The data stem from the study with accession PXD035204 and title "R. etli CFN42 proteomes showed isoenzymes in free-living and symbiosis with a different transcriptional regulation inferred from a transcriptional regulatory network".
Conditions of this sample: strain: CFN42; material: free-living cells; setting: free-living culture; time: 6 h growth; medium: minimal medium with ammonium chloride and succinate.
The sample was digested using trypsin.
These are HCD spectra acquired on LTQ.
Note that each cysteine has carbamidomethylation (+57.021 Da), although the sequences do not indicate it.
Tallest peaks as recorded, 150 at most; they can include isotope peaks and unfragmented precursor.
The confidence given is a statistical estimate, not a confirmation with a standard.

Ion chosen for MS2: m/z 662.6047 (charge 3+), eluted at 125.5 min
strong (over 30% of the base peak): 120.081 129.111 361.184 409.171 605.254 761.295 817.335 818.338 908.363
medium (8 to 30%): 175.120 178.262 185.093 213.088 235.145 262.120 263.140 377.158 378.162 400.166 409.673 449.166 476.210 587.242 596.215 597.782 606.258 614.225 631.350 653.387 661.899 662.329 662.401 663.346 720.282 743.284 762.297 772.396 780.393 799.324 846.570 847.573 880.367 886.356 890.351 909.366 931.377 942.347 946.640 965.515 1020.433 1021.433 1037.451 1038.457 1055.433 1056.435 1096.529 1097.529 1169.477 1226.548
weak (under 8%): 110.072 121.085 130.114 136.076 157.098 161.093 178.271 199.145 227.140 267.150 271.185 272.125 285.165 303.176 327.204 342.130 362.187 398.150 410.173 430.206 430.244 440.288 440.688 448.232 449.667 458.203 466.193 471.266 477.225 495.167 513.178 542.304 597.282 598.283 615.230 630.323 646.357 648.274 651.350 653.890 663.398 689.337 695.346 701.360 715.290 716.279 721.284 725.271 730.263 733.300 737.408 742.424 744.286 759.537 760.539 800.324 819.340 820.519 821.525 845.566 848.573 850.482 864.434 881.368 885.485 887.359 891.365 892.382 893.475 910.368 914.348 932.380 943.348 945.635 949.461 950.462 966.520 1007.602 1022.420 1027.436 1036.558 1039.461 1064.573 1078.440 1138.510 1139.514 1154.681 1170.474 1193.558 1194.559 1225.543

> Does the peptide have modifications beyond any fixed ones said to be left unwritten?
Yes, record deamidation on N13.

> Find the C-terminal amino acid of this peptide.
It is arginine (R).

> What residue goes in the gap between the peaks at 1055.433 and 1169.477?
The observed gap, 114.044, agrees with the residue mass of asparagine (N), 114.043.

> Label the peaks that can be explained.
817.34 y7, 120.08 imm. F, 409.17 y7++, 908.36 b7, 605.25 y5, 361.18 y3, 761.30 b6, 818.34 y7 13C, 720.28 y6, 909.37 b7 13C, 743.28 b6-H2O, 175.12 y1, 476.21 y4, 1055.43 b8, 931.38 y8, 409.67 y7++ 13C, 890.35 b7-H2O, 262.12 internal FN, 587.24 y5-H2O, 1056.44 b8 13C, 185.09 internal PD-CO, 614.23 b5, 762.30 b6 13C, 213.09 internal PD, 799.32 y7-H2O, 1169.48 b9, 400.17 y7-H2O++, 606.26 y5 13C, 596.22 b5-H2O, 880.37 a7, 721.28 y6 13C, 744.29 b6-H2O 13C, 121.09 imm. F 13C, 1170.47 b9 13C, 910.37 b7 13C2, 932.38 y8 13C, 513.18 b4, 398.15 b3, 110.07 imm. H, 733.30 a6, 495.17 b4-H2O, 914.35 y8-NH3, 1078.44 y9, 819.34 y7 13C2, 615.23 b5 13C, 362.19 y3 13C, 410.17 y7++ 13C2, 1027.44 a8, 800.32 y7-H2O 13C, 342.13 internal PDE, 881.37 a7 13C, 466.19 y8++, 458.20 y4-H2O

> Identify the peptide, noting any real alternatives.
1. EMHDTFFFNPDEN[+0.9840]GER, 99%

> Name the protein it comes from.
Phenylalanine--tRNA ligase alpha subunit (pheS, Q2KDK0), residues 155 to 170.

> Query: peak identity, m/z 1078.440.
m/z 1078.440 is labelled y9, which refers to the last 9 residues (FNPDENGER), charge 1+.